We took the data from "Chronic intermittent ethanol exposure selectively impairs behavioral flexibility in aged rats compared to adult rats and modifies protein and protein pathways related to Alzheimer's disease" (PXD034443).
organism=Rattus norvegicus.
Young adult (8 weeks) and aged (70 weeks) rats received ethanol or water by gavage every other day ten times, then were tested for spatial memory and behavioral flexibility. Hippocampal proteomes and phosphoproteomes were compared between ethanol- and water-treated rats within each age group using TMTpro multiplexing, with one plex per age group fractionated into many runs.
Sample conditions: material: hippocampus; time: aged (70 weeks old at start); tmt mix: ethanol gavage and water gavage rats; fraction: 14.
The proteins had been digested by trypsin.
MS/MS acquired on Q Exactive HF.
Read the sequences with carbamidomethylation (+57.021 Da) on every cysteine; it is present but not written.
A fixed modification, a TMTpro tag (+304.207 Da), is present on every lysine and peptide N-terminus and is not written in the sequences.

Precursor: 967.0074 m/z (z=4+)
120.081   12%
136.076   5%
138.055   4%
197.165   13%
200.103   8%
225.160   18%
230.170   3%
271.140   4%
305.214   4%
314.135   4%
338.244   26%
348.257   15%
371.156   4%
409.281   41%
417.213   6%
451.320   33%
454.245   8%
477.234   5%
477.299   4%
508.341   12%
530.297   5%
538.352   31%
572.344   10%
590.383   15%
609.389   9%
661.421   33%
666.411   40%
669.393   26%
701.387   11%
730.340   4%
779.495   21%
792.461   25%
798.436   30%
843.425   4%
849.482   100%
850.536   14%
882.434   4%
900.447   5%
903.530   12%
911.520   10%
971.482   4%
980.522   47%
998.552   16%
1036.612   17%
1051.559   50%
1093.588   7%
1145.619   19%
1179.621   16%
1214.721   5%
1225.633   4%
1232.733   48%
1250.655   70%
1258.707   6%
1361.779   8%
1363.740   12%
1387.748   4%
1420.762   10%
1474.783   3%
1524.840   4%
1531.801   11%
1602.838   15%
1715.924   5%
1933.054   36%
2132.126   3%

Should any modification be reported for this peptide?
No modification to report.

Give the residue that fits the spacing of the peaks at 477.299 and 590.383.
The interval measures 113.084 and matches leucine or isoleucine (L/I), residue mass 113.084.

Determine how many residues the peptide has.
Residue count: 32.

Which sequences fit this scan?
TAIAMGMAQALGPDTPFTAIAGSEIFSLEMSK [high, 99%]

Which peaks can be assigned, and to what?
849.482 is b6 | 1250.655 is b10 | 1051.559 is b8 | 980.522 is b7 | 661.421 is b4 | 451.320 is y1 | 538.352 is y2 | 798.436 is y4 | 669.393 is y3 | 792.461 is b5 | 1145.619 is y7 | 998.552 is y6 | 1179.621 is b9 | 590.383 is b3 | 1602.838 is y12 | 1363.740 is b11 | 120.081 is imm. F | 1531.801 is y11 | 1420.762 is b12 | 911.520 is y5 | 200.103 is internal AQ | 1258.707 is y8 | 417.213 is internal PFTA | 1715.924 is y13 | 477.234 is internal SEIF | 530.297 is internal PFTAI | 371.156 is internal GPDT | 314.135 is internal PDT | 305.214 is cleaved tag | 271.140 is internal AQA | 477.299 is b2 | 1387.748 is y9 | 1474.783 is y10 | 2132.126 is y17